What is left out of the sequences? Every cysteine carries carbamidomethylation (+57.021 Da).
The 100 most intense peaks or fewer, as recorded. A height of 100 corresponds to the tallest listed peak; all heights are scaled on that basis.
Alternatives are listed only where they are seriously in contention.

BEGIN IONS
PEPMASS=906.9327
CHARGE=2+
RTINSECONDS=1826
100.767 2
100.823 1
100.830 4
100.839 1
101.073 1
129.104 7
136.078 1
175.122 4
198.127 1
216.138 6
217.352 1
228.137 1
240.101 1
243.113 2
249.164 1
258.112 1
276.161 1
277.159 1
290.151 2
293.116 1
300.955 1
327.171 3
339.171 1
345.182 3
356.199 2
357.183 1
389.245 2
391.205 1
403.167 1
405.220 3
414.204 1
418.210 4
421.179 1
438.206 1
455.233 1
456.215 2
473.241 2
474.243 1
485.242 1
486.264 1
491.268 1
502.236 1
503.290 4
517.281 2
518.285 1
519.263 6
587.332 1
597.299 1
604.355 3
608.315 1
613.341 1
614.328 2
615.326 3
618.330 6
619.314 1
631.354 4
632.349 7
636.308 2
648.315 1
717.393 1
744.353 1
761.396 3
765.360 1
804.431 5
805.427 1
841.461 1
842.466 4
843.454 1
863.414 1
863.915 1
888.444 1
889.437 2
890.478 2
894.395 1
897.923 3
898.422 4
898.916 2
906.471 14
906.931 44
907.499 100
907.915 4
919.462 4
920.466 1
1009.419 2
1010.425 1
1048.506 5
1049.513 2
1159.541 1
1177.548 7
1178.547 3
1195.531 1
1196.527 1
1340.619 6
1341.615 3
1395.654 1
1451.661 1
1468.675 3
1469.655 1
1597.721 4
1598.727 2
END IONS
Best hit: SKEQYEEDSVTVQDR (near certain)
Calculated mass: 1811.8174 Da; Intensity explained: 43%; Cleavages seen: 14 of 14; Order not shown by the fragments: none
Matched peaks: parent++ 906.93 | y_10 1177.55 | b_2 216.14 | y_11 1340.62 | y_5 618.33 | y_7 804.43 | y_9 1048.51 | y_1 175.12 | y_3 418.21 | y_8 919.46 | parent-NH3++ 898.42 | y_13 1597.72 | b_3 345.18 | y_10 isotope 1178.55 | y_11 isotope 1341.62 | parent-H2O++ 897.92 | y_12 1468.68 | b_3-H2O 327.17 | y_4 517.28 | b_4 473.24 | b_8 1009.42 | y_13 isotope 1598.73 | b_5 636.31 | parent-NH3++ isotope 898.92 | b_4-NH3 456.22 | y_9 isotope 1049.51 | y_2 290.15 | y_6 717.39 | b_6 765.36 | int EQ 258.11 | y_8 isotope 920.47 | b_7 894.40 | b_10 1195.53 | b_4 isotope 474.24 | a_5 608.32 | b_2-H2O 198.13 | y_12-NH3 1451.66 | int EQY-H2O 403.17 | imm Y 136.08 | y_14++ isotope 863.92 | b_8 isotope 1010.43 | imm Q 101.07 | y_14++ 863.41 | int EQY 421.18 | y_10-H2O 1159.54 | b_12 1395.65 | b_4-H2O 455.23 | int YE 293.12 | y_4 isotope 518.29 | int VQ 228.14 | b_10 isotope 1196.53 | int EQ-H2O 240.10

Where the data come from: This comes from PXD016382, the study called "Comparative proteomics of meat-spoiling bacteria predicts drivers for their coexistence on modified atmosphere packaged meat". Sample conditions: material: bacterial cells; medium: meat simulation medium; time: exponential growth phase. Digest: trypsin. MS/MS on Q Exactive HF-X, fragmentation by HCD.